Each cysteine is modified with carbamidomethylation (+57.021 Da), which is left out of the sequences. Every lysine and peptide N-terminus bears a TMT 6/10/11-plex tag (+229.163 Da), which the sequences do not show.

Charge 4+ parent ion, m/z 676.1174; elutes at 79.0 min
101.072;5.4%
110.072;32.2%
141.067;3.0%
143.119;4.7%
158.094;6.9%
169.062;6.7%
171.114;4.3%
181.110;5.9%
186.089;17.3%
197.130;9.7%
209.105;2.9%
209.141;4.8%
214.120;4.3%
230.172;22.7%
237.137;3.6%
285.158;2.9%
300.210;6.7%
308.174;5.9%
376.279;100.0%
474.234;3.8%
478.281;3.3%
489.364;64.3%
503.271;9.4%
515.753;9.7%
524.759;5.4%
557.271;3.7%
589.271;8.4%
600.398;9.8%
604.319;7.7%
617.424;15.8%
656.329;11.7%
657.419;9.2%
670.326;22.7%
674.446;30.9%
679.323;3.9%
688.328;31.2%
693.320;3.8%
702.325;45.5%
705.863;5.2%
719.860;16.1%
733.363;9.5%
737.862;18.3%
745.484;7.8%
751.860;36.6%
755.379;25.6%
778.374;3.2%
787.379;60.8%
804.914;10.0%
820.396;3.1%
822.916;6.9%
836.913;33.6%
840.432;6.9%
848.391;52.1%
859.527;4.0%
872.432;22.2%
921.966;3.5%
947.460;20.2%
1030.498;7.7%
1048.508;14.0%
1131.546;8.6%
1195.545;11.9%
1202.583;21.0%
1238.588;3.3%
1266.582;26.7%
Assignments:
imm. Q 101.072
imm. H 110.072
internal-VA-CO 143.119
internal-NA-CO 158.094
internal-VA 171.114
internal-AH-CO 181.110
internal-NA 186.089
internal-AH 209.105
internal-HV-CO 209.141
internal-VN 214.120
tag ion 230.172
internal-HV 237.137
internal-AVN 285.158
internal-AHV 308.174
y1 376.279
y2 489.364
b3 503.271
y3-NH3 600.398
b4 604.319
y3 617.424
y4-NH3 657.419
y4 674.446
b11-H2O 2+ 693.320
b11 2+ 702.325
b5 733.363
y5 745.484
b12 2+ 751.860
b13-H2O 2+ 778.374
b13 2+ 787.379
a6 820.396
b14 2+ 836.913
b6 848.391
y6 859.527
b15 2+ 872.432
b16 2+ 921.966
b7 947.460
b8-H2O 1030.498
b8 1048.508
b9-CH4SO 1131.546
b9 1195.545
b10-CH4SO 1202.583
a10 1238.588
b10 1266.582
Proposed peptides:
* SGETEDVTM(+15.99)AHVAVAVNAGQIK	99%
Elemental formula: C109[13C]8H195N29[15N]2O39S
Theoretical neutral mass: 2700.4158 Da
Precursor error: +9.1 ppm
Bond coverage: 19 of 21
Measured neutral mass: 2700.440 Da

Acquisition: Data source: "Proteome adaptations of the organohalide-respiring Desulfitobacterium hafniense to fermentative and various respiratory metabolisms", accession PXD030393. Sampled organism(s): Desulfitobacterium hafniense DCB-2. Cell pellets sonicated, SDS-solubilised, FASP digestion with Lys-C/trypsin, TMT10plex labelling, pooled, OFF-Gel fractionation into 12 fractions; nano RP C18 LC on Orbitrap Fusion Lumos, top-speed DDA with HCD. Recorded for this sample: strain: DCB-2; material: cells; extract: OFF-Gel peptide fraction; fraction: 02. Proteolysis: trypsin. Data were collected with HCD fragmentation on Orbitrap Fusion Lumos.